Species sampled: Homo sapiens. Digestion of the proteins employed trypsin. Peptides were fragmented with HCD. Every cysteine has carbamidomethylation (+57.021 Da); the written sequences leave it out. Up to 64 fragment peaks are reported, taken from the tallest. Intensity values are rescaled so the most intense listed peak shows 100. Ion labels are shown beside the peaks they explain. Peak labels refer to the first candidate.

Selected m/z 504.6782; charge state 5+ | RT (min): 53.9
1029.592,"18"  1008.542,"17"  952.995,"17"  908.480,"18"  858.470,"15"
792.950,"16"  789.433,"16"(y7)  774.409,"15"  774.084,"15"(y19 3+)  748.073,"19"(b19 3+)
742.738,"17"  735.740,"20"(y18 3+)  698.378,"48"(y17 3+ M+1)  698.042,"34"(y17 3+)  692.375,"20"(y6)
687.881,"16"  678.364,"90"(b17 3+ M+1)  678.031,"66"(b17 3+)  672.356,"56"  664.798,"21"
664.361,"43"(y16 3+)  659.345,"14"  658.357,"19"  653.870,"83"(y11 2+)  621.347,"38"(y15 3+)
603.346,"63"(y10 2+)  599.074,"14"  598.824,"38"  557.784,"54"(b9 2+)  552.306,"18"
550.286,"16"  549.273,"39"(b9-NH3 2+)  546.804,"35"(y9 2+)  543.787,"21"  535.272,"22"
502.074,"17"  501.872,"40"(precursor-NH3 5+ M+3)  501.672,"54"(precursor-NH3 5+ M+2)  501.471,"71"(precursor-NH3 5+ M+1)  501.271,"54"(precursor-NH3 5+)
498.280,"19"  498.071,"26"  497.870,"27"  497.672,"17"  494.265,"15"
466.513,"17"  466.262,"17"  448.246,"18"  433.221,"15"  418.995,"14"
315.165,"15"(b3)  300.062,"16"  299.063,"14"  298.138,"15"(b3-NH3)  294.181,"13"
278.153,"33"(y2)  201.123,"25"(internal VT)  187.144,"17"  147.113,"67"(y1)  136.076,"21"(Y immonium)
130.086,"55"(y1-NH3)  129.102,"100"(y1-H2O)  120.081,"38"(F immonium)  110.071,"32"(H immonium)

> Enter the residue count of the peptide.
21 residues long.

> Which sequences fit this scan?
KADLTEYRHVTLFRPFGPLMK
Confidence in the match: 99%
Competing matches: none in contention

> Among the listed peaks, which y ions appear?
y1, y2, y6, y7, y9, y10, y11, y15, y16, y17, y18 and y19.

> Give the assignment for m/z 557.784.
That peak, m/z 557.784, is b9 2+: the first 9 residues (KADLTEYRH), charge 2+.

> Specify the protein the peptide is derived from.
Chondroitin sulfate N-acetylgalactosaminyltransferase 2 (CSGALNACT2, Q8N6G5), residues 239 to 259.